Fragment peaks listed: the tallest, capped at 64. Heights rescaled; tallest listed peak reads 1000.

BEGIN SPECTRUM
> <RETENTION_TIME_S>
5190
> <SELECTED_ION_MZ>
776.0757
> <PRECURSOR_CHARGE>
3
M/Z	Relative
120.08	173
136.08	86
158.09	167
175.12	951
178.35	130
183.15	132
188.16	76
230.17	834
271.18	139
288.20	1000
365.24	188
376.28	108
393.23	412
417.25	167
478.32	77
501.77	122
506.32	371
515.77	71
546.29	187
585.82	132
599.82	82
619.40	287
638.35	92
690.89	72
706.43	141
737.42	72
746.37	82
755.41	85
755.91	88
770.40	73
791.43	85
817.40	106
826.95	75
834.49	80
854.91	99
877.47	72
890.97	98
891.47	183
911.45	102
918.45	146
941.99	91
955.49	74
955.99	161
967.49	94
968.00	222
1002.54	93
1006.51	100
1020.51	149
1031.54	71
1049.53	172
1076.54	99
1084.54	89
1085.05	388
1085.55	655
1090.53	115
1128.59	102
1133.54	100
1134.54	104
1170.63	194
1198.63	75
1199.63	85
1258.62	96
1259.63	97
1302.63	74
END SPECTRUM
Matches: none found
Measured neutral mass: 2325.205 Da

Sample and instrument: The study covers Homo sapiens and Mus musculus. Sample conditions: material: patient-derived xenograft tumor; clinical group: ER-positive breast cancer; fraction: 04. The sample was digested using trypsin. Instrument used: LTQ Orbitrap. Fragmentation used: HCD.